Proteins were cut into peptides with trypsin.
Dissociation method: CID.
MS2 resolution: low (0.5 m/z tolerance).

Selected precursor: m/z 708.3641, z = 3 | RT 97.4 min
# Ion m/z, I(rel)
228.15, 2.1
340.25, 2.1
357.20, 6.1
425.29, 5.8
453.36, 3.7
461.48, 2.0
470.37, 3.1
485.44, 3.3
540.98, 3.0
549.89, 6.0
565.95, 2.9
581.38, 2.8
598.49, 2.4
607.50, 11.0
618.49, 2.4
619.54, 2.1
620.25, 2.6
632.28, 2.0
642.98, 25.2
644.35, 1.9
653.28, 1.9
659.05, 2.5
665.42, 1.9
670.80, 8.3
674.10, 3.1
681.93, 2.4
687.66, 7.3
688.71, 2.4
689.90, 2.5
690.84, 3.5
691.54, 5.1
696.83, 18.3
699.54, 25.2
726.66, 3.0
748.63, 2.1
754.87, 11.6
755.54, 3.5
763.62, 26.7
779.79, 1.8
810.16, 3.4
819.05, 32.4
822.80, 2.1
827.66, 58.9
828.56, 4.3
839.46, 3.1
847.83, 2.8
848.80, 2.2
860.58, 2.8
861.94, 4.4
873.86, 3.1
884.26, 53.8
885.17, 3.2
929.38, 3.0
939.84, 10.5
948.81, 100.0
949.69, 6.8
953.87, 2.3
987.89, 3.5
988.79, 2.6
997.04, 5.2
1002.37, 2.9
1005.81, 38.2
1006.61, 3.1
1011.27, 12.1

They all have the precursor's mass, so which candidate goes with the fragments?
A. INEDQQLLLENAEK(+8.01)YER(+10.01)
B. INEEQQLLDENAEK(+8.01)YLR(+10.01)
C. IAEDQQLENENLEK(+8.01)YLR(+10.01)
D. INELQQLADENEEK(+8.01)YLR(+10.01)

D, which is INELQQLADENEEK(+8.01)YLR(+10.01). Matches among the b and y ions: 5 for A, 10 for B, 7 for C and 17 for D.

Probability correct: 99%
Peak labels: 228.15: b2; 357.20: b3; 470.37: b4; 549.89: y8^2; 607.50: y9^2; 642.98: y10^2; 670.80: y16^3; 699.54: y11^2 or b12^2; 763.62: y12^2; 827.66: y13^2; 839.46: b7; 884.26: y14^2; 939.84: y15-H2O^2 or y15-NH3^2; 948.81: y15^2; 1005.81: y16^2